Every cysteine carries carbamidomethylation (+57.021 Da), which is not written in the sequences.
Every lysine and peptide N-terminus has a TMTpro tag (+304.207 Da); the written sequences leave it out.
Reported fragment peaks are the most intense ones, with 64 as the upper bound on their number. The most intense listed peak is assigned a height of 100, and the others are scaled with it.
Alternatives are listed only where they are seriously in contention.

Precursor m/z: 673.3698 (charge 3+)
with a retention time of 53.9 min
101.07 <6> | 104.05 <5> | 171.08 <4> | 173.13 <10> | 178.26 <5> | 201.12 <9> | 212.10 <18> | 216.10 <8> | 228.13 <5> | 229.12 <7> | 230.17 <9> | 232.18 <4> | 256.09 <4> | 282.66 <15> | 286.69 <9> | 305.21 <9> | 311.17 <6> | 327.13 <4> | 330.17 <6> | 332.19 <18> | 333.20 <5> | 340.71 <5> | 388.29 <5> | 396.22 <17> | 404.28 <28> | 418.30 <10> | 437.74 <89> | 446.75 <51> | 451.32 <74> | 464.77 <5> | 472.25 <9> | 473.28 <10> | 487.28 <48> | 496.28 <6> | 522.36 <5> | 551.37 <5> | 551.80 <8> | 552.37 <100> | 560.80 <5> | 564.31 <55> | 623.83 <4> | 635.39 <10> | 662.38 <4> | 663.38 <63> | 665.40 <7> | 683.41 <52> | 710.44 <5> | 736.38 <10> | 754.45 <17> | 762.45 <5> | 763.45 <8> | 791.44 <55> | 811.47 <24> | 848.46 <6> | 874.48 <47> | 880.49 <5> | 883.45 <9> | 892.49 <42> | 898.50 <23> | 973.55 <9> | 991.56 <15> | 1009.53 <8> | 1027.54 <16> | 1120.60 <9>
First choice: VCVQTVESGAMTK
Estimated confidence: 0.99
Theoretical neutral mass: 2017.0833 Da | Mass error: +2.1 ppm | Bond coverage: 12 of 12 | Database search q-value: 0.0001 | Taxon: Mus musculus | Observed mass: 2017.088 Da | Order not shown by the fragments: none
Assignments:
101.07 <6> (imm(Q)) | 104.05 <5> (imm(M)) | 171.08 <4> (none) | 173.13 <10> (int(TV-CO)) | 178.26 <5> (none) | 201.12 <9> (int(TV)) | 212.10 <18> (none) | 216.10 <8> (int(SGA)) | 228.13 <5> (int(VQ)) | 229.12 <7> (int(VE)) | 230.17 <9> (none) | 232.18 <4> (none) | 256.09 <4> (none) | 282.66 <15> (none) | 286.69 <9> (none) | 305.21 <9> (intact tag) | 311.17 <6> (none) | 327.13 <4> (none) | 330.17 <6> (int(TVE)) | 332.19 <18> (none) | 333.20 <5> (y3-H2O^2) | 340.71 <5> (none) | 388.29 <5> (none) | 396.22 <17> (none) | 404.28 <28> (b1) | 418.30 <10> (none) | 437.74 <89> (none) | 446.75 <51> (none) | 451.32 <74> (y1) | 464.77 <5> (none) | 472.25 <9> (none) | 473.28 <10> (none) | 487.28 <48> (none) | 496.28 <6> (none) | 522.36 <5> (none) | 551.37 <5> (none) | 551.80 <8> (none) | 552.37 <100> (y2) | 560.80 <5> (none) | 564.31 <55> (b2) | 623.83 <4> (none) | 635.39 <10> (a3) | 662.38 <4> (none) | 663.38 <63> (b3) | 665.40 <7> (y3-H2O) | 683.41 <52> (y3) | 710.44 <5> (none) | 736.38 <10> (none) | 754.45 <17> (y4) | 762.45 <5> (none) | 763.45 <8> (a4) | 791.44 <55> (b4) | 811.47 <24> (y5) | 848.46 <6> (none) | 874.48 <47> (b5-H2O) | 880.49 <5> (y6-H2O) | 883.45 <9> (none) | 892.49 <42> (b5) | 898.50 <23> (y6) | 973.55 <9> (b6-H2O) | 991.56 <15> (b6) | 1009.53 <8> (y7-H2O) | 1027.54 <16> (y7) | 1120.60 <9> (b7)

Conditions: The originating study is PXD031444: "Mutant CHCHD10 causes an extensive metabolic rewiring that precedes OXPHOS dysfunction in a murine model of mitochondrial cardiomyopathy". The sample originates from Mus musculus. Sample conditions: material: heart. Digestion of the proteins employed trypsin. Mass spectrometer: Orbitrap Fusion Lumos. Fragmentation method: HCD.